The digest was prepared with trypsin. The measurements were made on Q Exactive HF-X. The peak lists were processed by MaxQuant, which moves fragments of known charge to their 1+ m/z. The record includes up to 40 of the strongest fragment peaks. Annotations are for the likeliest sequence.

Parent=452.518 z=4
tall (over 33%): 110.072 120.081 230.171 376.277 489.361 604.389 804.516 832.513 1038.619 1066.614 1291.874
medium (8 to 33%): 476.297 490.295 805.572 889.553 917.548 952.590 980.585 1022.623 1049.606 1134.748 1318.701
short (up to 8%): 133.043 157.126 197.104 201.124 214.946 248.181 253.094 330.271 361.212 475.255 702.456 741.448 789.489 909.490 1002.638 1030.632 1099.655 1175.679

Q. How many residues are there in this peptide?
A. It has 9 residues.

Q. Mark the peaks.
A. 110.07 is imm(H); 1066.61 is b5; 376.28 is y1; 832.51 is b3; 230.17 is intact tag; 489.36 is y2; 1038.62 is a5; 604.39 is y3; 804.52 is a3; 120.08 is imm(F); 490.30 is b4^2; 1318.70 is b7; 253.09 is int(HD); 361.21 is b1; 741.45 is y4; 475.26 is b2

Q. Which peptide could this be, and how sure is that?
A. [TMT6plex]-MNK[TMT6plex]FSHDLK[TMT6plex] (almost certain)